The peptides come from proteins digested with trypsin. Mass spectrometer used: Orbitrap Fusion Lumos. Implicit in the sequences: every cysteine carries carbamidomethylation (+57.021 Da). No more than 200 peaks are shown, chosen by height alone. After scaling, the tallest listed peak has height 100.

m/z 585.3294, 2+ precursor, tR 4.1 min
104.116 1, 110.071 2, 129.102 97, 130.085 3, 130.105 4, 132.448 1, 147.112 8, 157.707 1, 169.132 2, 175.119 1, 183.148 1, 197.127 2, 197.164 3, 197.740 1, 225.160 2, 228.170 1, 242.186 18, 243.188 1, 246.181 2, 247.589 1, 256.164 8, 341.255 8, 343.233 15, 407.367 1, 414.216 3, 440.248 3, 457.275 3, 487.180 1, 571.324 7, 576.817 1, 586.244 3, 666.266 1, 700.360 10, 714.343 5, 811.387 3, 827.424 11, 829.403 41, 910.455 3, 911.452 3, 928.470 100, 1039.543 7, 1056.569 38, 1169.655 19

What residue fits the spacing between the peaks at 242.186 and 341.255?
The spacing comes out at 99.069. That corresponds to valine (V), residue mass 99.068.

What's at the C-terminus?
K = lysine.

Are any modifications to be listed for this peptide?
Modifications to report: none.

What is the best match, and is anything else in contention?
IKVEENNPVK (99%)

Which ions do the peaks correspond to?
y8 = 928.470 | y1-H2O = 129.102 | y7 = 829.403 | y9 = 1056.569 | parent = 1169.655 | b2 = 242.186 | y3 = 343.233 | b7 = 827.424 | y6 = 700.360 | y1 = 147.112 | b3 = 341.255 | y5 = 571.324 | y9-NH3 = 1039.543 | y1-H2O isotope = 130.105 | y1-NH3 = 130.085 | y4 = 457.275 | y8-NH3 = 911.452 | y8-H2O = 910.455 | y7-H2O = 811.387 | y4-NH3 = 440.248 | b7 2+ = 414.216 | internal PV-CO = 169.132 | b2-NH3 = 225.160 | internal PV = 197.127 | y2 = 246.181 | internal EENN = 487.180 | y2-H2O = 228.170 | parent-NH3 2+ = 576.817 | b2 isotope = 243.188